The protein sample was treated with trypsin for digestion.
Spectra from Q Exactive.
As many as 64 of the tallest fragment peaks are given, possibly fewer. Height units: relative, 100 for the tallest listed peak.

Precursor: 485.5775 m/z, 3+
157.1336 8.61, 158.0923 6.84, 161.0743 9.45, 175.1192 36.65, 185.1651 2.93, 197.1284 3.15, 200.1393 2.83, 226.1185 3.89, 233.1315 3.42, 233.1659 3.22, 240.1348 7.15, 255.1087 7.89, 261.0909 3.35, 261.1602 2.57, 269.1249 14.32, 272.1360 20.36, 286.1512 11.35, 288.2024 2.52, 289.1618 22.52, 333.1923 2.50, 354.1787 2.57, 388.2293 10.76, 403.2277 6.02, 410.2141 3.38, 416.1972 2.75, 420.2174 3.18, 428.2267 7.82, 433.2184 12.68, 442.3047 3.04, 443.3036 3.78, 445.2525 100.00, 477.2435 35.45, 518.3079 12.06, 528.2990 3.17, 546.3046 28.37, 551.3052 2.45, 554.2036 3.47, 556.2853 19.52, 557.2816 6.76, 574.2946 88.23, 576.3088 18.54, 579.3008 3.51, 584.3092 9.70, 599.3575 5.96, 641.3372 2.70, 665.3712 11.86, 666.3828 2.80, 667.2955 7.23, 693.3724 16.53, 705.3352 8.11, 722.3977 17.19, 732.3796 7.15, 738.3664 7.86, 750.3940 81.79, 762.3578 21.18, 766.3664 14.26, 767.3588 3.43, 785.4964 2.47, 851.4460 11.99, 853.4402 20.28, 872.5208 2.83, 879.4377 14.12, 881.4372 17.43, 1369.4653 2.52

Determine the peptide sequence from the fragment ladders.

The 3+ precursor ion, m/z 485.5775, has neutral mass 1453.711 Da.

y ions: C-terminus first, starting mass water plus a proton (19.018):
y1 175.1192: +156.1014 = R
y2 289.1618: +114.0426 = N
y3 388.2293: +99.0675 = V
y4 445.2525: +57.0232 = G
y5 574.2946: +129.0421 = E
y6 705.3352: +131.0406 = M
y7 762.3578: +57.0226 = G
Interval from the last y ion to the full peptide (MH+): 692.36 = a gap (residues unknown)

b ladder as read from the N-terminus, with a proton (1.007) as the base:
b2 286.1512: +285.1439 = possibly E + R, or V + W (order not shown)
b3 433.2184: +147.0672 = F
b4 546.3046: +113.0862 = L/I
b5 693.3724: +147.0678 = F
b6 750.3940: +57.0216 = G
b7 881.4372: +131.0432 = M

Sequence with mass gaps: [285.1439]FLFGMEGVNR. L = Leu or Ile.

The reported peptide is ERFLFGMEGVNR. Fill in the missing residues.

Gap 285.1439 -> ER (285.144)
The peptide's calculated mass is 1453.714 Da.

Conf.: 99%
Peak assignments: 445.2525 (y4), 574.2946 (y5), 750.3940 (b6), 175.1192 (y1), 546.3046 (b4), 289.1618 (y2), 762.3578 (y7), 272.1360 (y2-NH3), 853.4402 (a7), 556.2853 (y5-H2O), 881.4372 (b7), 722.3977 (a6), 693.3724 (b5), 269.1249 (b2-NH3), 433.2184 (b3), 518.3079 (a4), 286.1512 (b2), 388.2293 (y3), 705.3352 (y6), 428.2267 (y4-NH3), 732.3796 (b6-H2O), 158.0923 (y1-NH3), 261.0909 (int. ME), 233.1659 (int. FL-CO), 528.2990 (b4-H2O), 416.1972 (b3-NH3), 261.1602 (int. FL)